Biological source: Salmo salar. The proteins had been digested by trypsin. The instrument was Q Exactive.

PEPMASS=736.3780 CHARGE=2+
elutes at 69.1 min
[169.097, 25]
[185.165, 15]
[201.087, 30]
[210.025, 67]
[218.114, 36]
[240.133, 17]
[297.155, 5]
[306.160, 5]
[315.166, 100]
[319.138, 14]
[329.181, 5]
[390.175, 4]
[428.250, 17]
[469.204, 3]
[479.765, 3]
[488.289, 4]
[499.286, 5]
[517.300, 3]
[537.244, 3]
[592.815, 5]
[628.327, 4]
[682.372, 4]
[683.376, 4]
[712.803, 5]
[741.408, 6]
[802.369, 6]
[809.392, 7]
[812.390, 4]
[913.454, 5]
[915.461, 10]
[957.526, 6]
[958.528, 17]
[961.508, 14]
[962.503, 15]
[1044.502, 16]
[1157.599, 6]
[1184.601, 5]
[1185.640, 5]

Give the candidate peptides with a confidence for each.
{"LEKGEAIDGMIPAQ": "very high, 99%"}

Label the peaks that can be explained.
218.114: y2
315.166: y3
915.461: y9
428.250: b4
628.327: b6
741.408: b7
913.454: b9
1044.502: b10
1157.599: b11
201.087: y2-NH3
297.155: y3-H2O
169.097: internal-PA

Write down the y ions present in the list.
y2, y3 and y9.

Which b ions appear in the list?
b4, b6, b7, b9, b10 and b11.

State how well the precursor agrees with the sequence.
The calculated m/z equals 736.3767; accordingly, the error equals +1.8 ppm.